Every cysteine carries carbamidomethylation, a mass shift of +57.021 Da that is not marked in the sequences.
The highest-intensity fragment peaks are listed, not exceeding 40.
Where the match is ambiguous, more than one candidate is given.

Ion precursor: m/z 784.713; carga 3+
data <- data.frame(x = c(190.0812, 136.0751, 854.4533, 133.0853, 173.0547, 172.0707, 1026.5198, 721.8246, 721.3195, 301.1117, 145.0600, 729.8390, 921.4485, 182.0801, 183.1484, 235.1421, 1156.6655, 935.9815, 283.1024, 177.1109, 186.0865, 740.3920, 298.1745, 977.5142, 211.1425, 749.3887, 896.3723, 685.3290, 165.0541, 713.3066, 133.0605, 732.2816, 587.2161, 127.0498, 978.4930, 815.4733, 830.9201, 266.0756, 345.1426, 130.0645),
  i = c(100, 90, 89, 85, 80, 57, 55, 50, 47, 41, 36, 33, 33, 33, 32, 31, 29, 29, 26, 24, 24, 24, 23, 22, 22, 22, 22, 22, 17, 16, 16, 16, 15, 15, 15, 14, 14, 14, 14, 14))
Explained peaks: y1 +Y = 182.0801; y2 +Y = 345.1426; y7 = 896.3723; y16^2+ = 921.4485; y18^2+ +PL = 1026.5198; b2 +DG = 173.0547; b3 +Q = 301.1117; b3-H2O = 283.1024; a2 = 145.0600; PLS internal = 298.1745; imm. Y = 136.0751
Proposed peptide: DGQPLSLGPHIEIVHEGLDYY
Confidence: 90%
Chemical formula: C107H158N26O34; Intensity explained: 33%; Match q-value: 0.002; Protein: Titin (Ttn, A2ASS6); Residues: 33619-33639; Organism: Mus musculus; Neutral mass: 2351.117 Da; Specificity: one end was not made by the enzyme; Residues whose order the peaks leave open: D1-G2, P4-L5, S6-V14, H15-D19

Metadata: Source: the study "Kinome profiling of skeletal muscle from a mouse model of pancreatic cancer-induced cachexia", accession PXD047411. Organism of origin: Mus musculus. Sample details: strain: C57BL/6J; material: quadriceps muscle; extract: multiplexed kinase inhibitor bead enrichment. Cleaved with trypsin. Mass spectrometer Q Exactive HF, fragmentation HCD.